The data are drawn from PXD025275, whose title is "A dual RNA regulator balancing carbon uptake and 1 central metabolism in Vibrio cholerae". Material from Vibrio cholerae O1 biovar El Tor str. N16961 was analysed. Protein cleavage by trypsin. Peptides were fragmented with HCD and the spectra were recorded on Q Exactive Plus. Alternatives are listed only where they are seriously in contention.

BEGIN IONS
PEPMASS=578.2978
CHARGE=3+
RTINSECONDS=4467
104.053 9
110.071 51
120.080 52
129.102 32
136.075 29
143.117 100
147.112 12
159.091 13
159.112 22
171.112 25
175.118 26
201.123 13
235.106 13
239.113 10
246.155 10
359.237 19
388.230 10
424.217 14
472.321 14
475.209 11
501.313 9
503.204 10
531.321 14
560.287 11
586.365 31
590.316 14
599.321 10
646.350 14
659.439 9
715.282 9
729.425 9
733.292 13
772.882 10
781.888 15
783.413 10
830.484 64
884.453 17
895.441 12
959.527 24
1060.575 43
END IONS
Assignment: AVFSMHTEPFNIIAR [near certain]
Mods: none
Calculated mass: 1731.8767 Da
Precursor error: -2.9 ppm
Share of listed intensity explained: 66%
Cleavages seen: 10 of 14
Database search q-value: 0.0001
Protein: Immunogenic protein (VC_0430, Q9KUT5)
Protein positions: 118-132
Organism: Vibrio cholerae
Neutral mass: 1731.872 Da
Order not shown by the fragments: A1-V2, F3-M5, P9-F10
Annotated peaks:
mz,ion
143.117,a2+
830.484,y7+
120.080,immonium F
110.071,immonium H
1060.575,y9+
586.365,y5+
175.118,y1+
171.112,b2+
959.527,y8+
359.237,y3+
781.888,y13++
472.321,y4+
590.316,y10-H2O++
235.106,int FS
503.204,int FSMH
246.155,y2+
599.321,y10++
772.882,y13-H2O++
239.113,int HT
104.053,immonium M